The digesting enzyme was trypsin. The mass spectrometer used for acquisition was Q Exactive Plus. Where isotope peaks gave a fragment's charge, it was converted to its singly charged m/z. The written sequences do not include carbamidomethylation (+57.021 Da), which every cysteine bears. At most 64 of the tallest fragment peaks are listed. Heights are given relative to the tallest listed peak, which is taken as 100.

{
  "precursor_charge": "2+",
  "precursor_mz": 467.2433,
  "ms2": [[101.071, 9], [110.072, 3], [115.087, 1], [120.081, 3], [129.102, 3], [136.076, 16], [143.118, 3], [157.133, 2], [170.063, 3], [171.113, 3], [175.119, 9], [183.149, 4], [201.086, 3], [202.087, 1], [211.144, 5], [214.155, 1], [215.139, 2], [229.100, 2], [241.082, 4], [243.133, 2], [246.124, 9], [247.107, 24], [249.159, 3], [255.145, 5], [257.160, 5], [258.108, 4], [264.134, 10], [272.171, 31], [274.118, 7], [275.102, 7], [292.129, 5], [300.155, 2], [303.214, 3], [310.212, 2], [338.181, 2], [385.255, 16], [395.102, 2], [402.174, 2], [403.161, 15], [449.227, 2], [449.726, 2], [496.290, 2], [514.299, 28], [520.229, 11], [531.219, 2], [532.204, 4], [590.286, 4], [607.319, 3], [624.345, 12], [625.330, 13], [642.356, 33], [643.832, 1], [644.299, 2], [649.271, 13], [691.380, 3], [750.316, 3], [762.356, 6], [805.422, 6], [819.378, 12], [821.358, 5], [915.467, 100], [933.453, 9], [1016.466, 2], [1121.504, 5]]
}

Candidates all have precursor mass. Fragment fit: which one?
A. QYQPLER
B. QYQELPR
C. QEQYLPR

Option: B; peptide: QYQELPR. Number of matched b and y ions: 5 for A, 7 for B and 5 for C.

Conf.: secure
Ion assignments: y5+ (642.356); y2+ (272.171); y4+ (514.299); y3+ (385.255); Imm-Y (136.076); b3-NH3+ (403.161); y5-NH3+ (625.330); y5-H2O+ (624.345); a2+ (264.134); y1+ (175.119); a1+ (101.071); b2-NH3+ (275.102); b2-H2O+ (274.118); y6+ (805.422); y2-NH3+ (255.145); b2+ (292.129); internal LP (211.144); internal QE (258.108); b4-NH3+ (532.204); internal LP-CO (183.149); y4-H2O+ (496.290); b4-H2O+ (531.219); internal EL (243.133); internal EL-CO (215.139); b3-H2O+ (402.174); b5-H2O+ (644.299)